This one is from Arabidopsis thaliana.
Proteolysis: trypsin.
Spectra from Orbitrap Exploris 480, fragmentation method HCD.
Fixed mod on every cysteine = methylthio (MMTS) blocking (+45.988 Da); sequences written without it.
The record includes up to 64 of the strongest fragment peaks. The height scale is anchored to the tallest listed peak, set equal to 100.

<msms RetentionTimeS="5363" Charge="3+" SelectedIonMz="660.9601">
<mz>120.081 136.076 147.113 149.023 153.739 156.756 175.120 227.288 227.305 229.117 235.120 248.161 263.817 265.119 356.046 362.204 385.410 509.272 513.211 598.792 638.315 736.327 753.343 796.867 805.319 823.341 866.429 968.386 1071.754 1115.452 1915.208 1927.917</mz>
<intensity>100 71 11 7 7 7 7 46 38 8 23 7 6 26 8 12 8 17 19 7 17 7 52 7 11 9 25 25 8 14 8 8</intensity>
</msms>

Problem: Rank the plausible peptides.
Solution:
* YEPHYDYFLDEFNTK (very high, 99%)

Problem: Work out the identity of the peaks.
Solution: 120.081 is Imm-F, 136.076 is Imm-Y, 753.343 is y6+, 265.119 is a2+, 968.386 is b7+, 866.429 is y7+, 235.120 is internal PH, 513.211 is internal PHYD, 638.315 is y5+, 509.272 is y4+, 1115.452 is b8+, 362.204 is y3+, 805.319 is b6+, 147.113 is y1+, 823.341 is internal PHYDYF, 229.117 is internal LD, 248.161 is y2+

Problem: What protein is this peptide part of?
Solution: Prolyl 4-hydroxylase 5 (P4H5, Q24JN5), residues 178 to 192.

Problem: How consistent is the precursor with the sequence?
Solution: The calculated m/z comes out at 660.9599, for an error of +0.4 ppm.

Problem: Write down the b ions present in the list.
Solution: b6, b7 and b8.